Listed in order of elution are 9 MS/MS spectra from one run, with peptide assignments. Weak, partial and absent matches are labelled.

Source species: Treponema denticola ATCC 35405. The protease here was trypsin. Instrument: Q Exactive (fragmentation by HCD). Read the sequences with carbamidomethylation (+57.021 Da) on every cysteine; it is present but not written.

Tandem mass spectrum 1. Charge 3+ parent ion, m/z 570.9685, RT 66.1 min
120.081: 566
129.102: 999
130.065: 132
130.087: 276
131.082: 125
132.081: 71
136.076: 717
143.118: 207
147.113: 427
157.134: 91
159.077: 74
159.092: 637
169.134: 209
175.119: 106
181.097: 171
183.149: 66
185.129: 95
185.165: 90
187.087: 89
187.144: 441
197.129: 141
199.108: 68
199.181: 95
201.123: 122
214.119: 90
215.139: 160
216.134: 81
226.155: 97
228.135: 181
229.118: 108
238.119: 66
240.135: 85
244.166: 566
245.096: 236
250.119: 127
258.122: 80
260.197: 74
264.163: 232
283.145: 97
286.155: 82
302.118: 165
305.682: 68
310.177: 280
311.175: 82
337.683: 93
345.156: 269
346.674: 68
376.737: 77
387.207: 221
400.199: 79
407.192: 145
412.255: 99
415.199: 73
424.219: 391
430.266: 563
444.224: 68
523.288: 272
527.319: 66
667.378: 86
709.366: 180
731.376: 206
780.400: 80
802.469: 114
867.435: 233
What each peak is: y1-H2O = 129.102; imm(Y) = 136.076; b4 = 430.266; TL-CO internal = 187.144; y1 = 147.113; y3 = 424.219; y2 = 310.177; y1-NH3 = 130.087; y4 = 523.288; SAW internal = 345.156; PM[+15.9949] internal = 245.096; y7 = 867.435; b5++ = 264.163; b7 = 731.376; y5 = 709.366; PM[+15.9949]G internal = 302.118; TL internal = 215.139; y3-NH3 = 407.192; TL-H2O internal = 197.129; SA-CO internal = 131.082; IS internal = 201.123; b4-H2O = 412.255; b6++ = 337.683; VN internal = 214.119; b7-CH4SO = 667.378; WV internal = 286.155; b2 = 216.134; AW internal = 258.122; y6 = 780.400; WVN internal = 400.199; SA internal = 159.077; LPM[+15.9949]G internal = 415.199; SAWV internal = 444.224; b2-NH3 = 199.108; y5-NH3++ = 346.674; b5 = 527.319
Match: KSTLPM[+15.9949]GISAWVNYK - 0.99
Mods: oxidation on M6
Precursor error: +1.5 ppm
Matched intensity: 63%
Species: Treponema denticola
Neutral mass: 1709.884 Da
Specificity: one end was not made by the enzyme

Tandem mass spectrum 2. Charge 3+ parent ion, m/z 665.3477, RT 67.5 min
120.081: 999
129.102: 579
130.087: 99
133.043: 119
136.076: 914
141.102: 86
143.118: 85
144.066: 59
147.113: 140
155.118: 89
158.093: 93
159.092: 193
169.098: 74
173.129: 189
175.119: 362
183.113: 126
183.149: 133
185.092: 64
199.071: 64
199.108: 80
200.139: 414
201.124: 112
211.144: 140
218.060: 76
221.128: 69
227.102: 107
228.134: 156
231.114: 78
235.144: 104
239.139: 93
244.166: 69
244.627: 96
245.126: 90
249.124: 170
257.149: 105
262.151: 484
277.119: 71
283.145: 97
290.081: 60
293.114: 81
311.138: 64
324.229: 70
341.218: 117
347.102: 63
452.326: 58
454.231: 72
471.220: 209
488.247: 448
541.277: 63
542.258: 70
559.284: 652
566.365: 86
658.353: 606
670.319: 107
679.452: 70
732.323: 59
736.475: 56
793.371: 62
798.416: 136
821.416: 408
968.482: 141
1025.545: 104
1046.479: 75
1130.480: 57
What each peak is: imm(F) = 120.081; imm(Y) = 136.076; y5 = 559.284; y6 = 658.353; y2 = 262.151; y4 = 488.247; a2 = 200.139; y7 = 821.416; y1 = 175.119; y4-NH3 = 471.220; EF-CO internal = 249.124; b2 = 228.134; y8 = 968.482; PI internal = 211.144; PI-CO internal = 183.149; imm(C(cam)) = 133.043; PE internal = 227.102; PIIGCE internal = 670.319; b9 = 1025.545; FY-CO internal = 283.145; y4++ = 244.627; y1-NH3 = 158.093; y2-NH3 = 245.126; b5 = 566.365; AP-CO internal = 141.102; PE-CO internal = 199.108; GC internal = 218.060; AP internal = 169.098; EF internal = 277.119; b6 = 679.452; PII internal = 324.229; y5-NH3 = 542.258; FY internal = 311.138; GCE internal = 347.102; y5-H2O = 541.277; CE internal = 290.081; IKPI internal = 452.326; b7 = 736.475
Match: NIKPIIGCEFYVAPESR selected as M+1 - 0.99
Mods: only the fixed ones
Matched intensity: 73%
Species: Treponema denticola
Neutral mass: 1993.021 Da (M+1 peak)

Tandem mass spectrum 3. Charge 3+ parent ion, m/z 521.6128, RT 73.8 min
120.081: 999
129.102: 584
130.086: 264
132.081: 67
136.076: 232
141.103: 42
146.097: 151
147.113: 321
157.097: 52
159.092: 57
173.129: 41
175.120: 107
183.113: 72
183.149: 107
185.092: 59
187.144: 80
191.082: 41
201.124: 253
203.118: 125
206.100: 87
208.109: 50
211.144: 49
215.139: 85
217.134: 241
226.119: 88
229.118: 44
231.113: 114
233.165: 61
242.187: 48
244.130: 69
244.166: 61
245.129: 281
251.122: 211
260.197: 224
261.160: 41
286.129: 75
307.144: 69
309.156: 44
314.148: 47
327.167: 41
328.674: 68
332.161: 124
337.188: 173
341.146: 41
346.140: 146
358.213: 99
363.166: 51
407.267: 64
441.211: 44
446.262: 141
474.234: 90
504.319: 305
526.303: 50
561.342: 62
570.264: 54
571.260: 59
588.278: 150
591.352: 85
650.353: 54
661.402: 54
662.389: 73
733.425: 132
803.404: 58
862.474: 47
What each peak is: imm(F) = 120.081; y1-H2O = 129.102; y1 = 147.113; y4 = 504.319; PF internal = 245.129; y1-NH3 = 130.086; PF-CO internal = 217.134; y2 = 260.197; a1 = 146.097; b5 = 588.278; b3 = 346.140; y7 = 733.425; a2 = 203.118; SPF internal = 332.161; b2 = 231.113; y7-H2O++ = 358.213; b4 = 474.234; y5 = 591.352; b5-NH3++ = 286.129; y6 = 662.389; DK internal = 244.130; y3 = 407.267; FL-CO internal = 233.165; SP internal = 185.092; b5-H2O = 570.264; SP-CO internal = 157.097; y2-H2O = 242.187; SPF-H2O internal = 314.148; y8 = 862.474; AASP internal = 327.167; FL internal = 261.160
Match: [+26.0157]-FGDKNIEAASPFLK - 0.90
Mods: an acetaldehyde adduct on the N-terminus
Precursor error: +1.6 ppm
Matched intensity: 65%
Species: Treponema denticola
Neutral mass: 1561.817 Da

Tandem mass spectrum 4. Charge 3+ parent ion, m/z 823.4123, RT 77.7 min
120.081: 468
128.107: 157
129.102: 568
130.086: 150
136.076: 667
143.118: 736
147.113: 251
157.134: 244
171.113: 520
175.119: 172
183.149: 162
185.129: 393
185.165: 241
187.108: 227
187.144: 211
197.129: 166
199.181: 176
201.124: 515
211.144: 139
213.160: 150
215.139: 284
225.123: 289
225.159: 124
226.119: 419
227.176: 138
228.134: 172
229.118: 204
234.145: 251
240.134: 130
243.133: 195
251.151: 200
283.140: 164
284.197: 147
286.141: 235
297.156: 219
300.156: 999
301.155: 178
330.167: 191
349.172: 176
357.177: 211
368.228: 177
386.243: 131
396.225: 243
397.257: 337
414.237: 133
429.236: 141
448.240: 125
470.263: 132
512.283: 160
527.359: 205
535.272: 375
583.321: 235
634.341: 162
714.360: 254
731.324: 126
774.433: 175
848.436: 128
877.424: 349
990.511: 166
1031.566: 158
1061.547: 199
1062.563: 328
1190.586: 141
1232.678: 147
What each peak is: a2 = 143.118; imm(Y) = 136.076; y1-H2O = 129.102; b2 = 171.113; y7 = 877.424; y3 = 397.257; y6 = 714.360; y1 = 147.113; b5-H2O = 396.225; y5 = 583.321; b4-H2O = 297.156; y9 = 1061.547; y6-NH3++ = 349.172; b3 = 228.134; y8 = 990.511; y4 = 512.283; y1-NH3 = 130.086; ILG internal = 284.197; y10 = 1190.586; b5 = 414.237; a5 = 386.243
Match: GIGSVILGSDGTGYEALYMADHLK selected as M+1 - 0.99
Mods: none
Matched intensity: 37%
Species: Treponema denticola
Neutral mass: 2467.215 Da (M+1 peak)

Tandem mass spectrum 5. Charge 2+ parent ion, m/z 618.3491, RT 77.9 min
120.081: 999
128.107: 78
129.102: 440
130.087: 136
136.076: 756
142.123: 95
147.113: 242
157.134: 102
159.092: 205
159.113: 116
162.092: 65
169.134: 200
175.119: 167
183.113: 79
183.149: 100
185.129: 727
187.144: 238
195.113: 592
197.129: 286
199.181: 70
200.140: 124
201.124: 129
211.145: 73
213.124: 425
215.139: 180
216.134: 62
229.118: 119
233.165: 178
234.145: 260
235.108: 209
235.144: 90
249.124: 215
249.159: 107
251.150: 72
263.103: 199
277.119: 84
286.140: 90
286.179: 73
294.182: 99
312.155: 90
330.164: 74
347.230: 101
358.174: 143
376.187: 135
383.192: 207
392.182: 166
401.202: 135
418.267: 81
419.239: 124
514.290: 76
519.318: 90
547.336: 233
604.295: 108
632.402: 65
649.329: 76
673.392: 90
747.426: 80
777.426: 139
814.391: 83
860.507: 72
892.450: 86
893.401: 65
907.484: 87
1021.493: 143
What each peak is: imm(Y) = 136.076; a2 = 185.129; b2-H2O = 195.113; y1-H2O = 129.102; b2 = 213.124; y2 = 234.145; y1 = 147.113; YLD internal = 392.182; b3-H2O = 358.174; y1-NH3 = 130.087; b3 = 376.187; DITA internal = 401.202; b5 = 604.295; y3 = 347.230; y5 = 519.318; DIT-H2O internal = 312.155; y4 = 418.267; y7 = 747.426; DIT internal = 330.164; ITA internal = 286.179; y8 = 860.507; y6 = 632.402; y2-H2O = 216.134
Match: [+26.0157]-VSYLDITAISK - 0.90
Mods: an acetaldehyde adduct on the N-terminus
Precursor error: +2.2 ppm
Matched intensity: 45%
Species: Treponema denticola
Neutral mass: 1234.684 Da

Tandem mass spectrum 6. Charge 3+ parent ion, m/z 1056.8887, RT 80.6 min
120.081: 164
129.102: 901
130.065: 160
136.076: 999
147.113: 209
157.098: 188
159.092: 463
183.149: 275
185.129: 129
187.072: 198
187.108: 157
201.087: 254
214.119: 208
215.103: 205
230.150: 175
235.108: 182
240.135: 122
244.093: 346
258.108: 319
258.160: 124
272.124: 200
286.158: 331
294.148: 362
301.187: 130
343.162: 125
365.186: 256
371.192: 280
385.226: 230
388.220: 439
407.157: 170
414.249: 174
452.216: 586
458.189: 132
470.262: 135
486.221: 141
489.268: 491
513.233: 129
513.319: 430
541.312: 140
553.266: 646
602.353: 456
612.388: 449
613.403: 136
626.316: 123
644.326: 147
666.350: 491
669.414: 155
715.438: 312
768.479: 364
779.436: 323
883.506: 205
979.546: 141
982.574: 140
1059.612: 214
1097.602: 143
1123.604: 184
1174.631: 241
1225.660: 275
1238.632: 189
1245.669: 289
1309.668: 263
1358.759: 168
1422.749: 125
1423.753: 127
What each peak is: imm(Y) = 136.076; y1-H2O = 129.102; y5 = 553.266; y4 = 452.216; y6 = 666.350; y5-CH4SO = 489.268; imm(W) = 159.092; y6-CH4SO = 602.353; b5 = 612.388; y4-CH4SO = 388.220; b4 = 513.319; b7 = 768.479; y2 = 294.148; DQ internal = 244.093; VW internal = 286.158; y7 = 779.436; AEG internal = 258.108; y7-CH4SO = 715.438; y13-CH4SO = 1245.669; VGVD internal = 371.192; b11 = 1225.660; y13 = 1309.668; y3 = 365.186; AE internal = 201.087; y12-CH4SO = 1174.631; VWV internal = 385.226; y11-CH4SO = 1059.612; y1 = 147.113; VD internal = 215.103; b8 = 883.506; GVD internal = 272.124; EG internal = 187.072; y12 = 1238.632; VG internal = 157.098; y11 = 1123.604; YA internal = 235.108; y2-CH4SO = 230.150; b3 = 414.249; DQY internal = 407.157; y14-CH4SO = 1358.759; VD-CO internal = 187.108; b6 = 669.414; b10 = 1097.602; y9 = 979.546; b9 = 982.574; DVDQ internal = 458.189; y3-CH4SO = 301.187; IA internal = 185.129; y14 iso1 = 1423.753; VDQ internal = 343.162; y14 = 1422.749; VW-CO internal = 258.160
Match: KVWVVGVDVDQYAEGVIADGSSIILTSAM[+15.9949]K selected as M+2 - 0.99
Mods: oxidation on M29
Matched intensity: 89%
Species: Treponema denticola
Neutral mass: 3167.644 Da (M+2 peak)

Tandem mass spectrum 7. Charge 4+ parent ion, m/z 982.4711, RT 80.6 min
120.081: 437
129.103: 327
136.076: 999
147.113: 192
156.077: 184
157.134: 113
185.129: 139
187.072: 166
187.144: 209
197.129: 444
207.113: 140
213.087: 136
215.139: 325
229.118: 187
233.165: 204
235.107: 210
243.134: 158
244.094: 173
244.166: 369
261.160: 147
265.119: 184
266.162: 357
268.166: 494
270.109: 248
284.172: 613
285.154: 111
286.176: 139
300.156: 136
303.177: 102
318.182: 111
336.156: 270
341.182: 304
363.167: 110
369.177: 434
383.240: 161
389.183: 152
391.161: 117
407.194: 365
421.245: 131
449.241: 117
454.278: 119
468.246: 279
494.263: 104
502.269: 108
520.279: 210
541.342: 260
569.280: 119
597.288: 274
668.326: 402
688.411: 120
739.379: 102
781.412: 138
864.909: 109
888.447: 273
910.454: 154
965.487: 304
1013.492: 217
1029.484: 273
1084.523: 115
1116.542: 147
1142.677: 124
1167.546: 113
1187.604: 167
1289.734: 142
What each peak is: imm(Y) = 136.076; y2 = 284.172; b3-H2O = 268.166; b2-H2O = 197.129; imm(F) = 120.081; PDGV internal = 369.177; TAYA internal = 407.194; y2-H2O = 266.162; y1-H2O = 129.103; b2 = 215.139; PDGVV internal = 468.246; PDGVVE internal = 597.288; b9 = 888.447; TAY internal = 336.156; PDG internal = 270.109; y9 = 1013.492; b5 = 520.279; a2 = 187.144; y1 = 147.113; GEG internal = 244.094; b12 = 1187.604; y3 = 383.240; b3 = 286.176; VEA internal = 300.156; a4 = 421.245; y4 = 454.278; GEGF internal = 391.161; b4 = 449.241; GVQ internal = 285.154; GFI internal = 318.182; y15++ = 864.909; b5-H2O = 502.269
Match: ITAYAPDGVVEAIEYTGEGFIM[+15.9949]GVQFHPEMMAAVHK selected as M+2 - 0.30; or ITAYAPDGVVEAIEYTGEGFIMGVQFHPEM[+15.9949]MAAVHK selected as M+2 - 0.25; or ITAYAPDGVVEAIEYTGEGFIMGVQFHPEMM[+15.9949]AAVHK selected as M+2 - 0.25; or ITAYAPDGVVEAIEYTGEGFIMGVQ[+0.9840]FHPEM[+15.9949]MAAVHK selected as M+1 - 0.10
Species: Treponema denticola
Neutral mass: 3925.855 Da (M+2 peak)

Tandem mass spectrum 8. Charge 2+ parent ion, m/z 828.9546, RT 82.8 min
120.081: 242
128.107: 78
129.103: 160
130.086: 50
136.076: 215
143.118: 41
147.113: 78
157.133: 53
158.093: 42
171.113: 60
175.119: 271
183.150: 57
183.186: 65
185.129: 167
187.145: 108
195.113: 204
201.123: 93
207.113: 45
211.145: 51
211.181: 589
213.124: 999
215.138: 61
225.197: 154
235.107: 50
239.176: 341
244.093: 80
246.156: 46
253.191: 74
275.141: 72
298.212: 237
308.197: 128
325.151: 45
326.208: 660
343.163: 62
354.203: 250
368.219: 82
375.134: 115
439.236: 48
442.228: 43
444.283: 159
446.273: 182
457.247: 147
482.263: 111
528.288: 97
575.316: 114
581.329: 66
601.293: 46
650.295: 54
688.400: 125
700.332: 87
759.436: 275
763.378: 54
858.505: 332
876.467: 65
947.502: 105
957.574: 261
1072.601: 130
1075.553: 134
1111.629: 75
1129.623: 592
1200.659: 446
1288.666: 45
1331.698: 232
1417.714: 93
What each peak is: b2 = 213.124; b3 = 326.208; y11 = 1129.623; y12 = 1200.659; y8 = 858.505; y7 = 759.436; y1 = 175.119; y9 = 957.574; a3 = 298.212; y13 = 1331.698; b2-H2O = 195.113; y4 = 446.273; a2 = 185.129; b4 = 457.247; y10 = 1072.601; b3-H2O = 308.197; y6 = 688.400; MAGD internal = 375.134; y5 = 575.316; b5 = 528.288; SL internal = 201.123; b7 = 700.332; AGD internal = 244.093; a1 = 128.107; AGDV internal = 343.163; GI internal = 171.113; b4-H2O = 439.236; y2 = 246.156; y1-NH3 = 158.093; GI-CO internal = 143.118
Match: [+42.0106]-LGIMAGDVVAIESLAR - 0.80
Neutral mass: 1655.895 Da

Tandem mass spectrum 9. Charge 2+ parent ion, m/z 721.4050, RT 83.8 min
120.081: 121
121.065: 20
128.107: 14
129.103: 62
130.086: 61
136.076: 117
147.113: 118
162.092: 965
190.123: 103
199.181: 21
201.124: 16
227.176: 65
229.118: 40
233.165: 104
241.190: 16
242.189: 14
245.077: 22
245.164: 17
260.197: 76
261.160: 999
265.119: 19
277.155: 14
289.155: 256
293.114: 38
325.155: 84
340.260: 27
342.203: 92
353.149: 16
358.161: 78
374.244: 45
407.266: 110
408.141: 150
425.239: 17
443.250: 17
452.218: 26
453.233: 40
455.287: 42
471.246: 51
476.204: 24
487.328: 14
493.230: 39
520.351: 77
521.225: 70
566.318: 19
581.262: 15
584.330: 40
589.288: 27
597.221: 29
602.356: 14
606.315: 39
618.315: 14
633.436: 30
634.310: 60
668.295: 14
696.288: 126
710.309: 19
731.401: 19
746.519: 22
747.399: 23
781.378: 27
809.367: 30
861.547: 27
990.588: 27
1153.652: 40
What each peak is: a2 = 261.160; b2 = 289.155; YED internal = 408.141; b5 = 696.288; imm(F) = 120.081; y1 = 147.113; imm(Y) = 136.076; y3 = 407.266; DLL internal = 342.203; EDL internal = 358.161; y4 = 520.351; y2 = 260.197; YEDL internal = 521.225; LL internal = 227.176; y1-H2O = 129.103; y1-NH3 = 130.086; EDLL internal = 471.246; LLF internal = 374.244; DLLL internal = 455.287; y9 = 1153.652; DL internal = 229.118; YE internal = 293.114; b6 = 809.367; y5 = 633.436; LLL internal = 340.260; y8 = 990.588; y7 = 861.547; a6 = 781.378; b3 = 452.218; y6 = 746.519; ED internal = 245.077; LL-CO internal = 199.181; YE-CO internal = 265.119; DL-CO internal = 201.124; b4 = 581.262; y2-H2O = 242.189; LLLF internal = 487.328; a5 = 668.295
Match: [+26.0157]-VYYEDLLLFIK - 0.90
Mods: an acetaldehyde adduct on the N-terminus
Precursor error: +3.5 ppm
Matched intensity: 64%
Species: Treponema denticola
Neutral mass: 1440.795 Da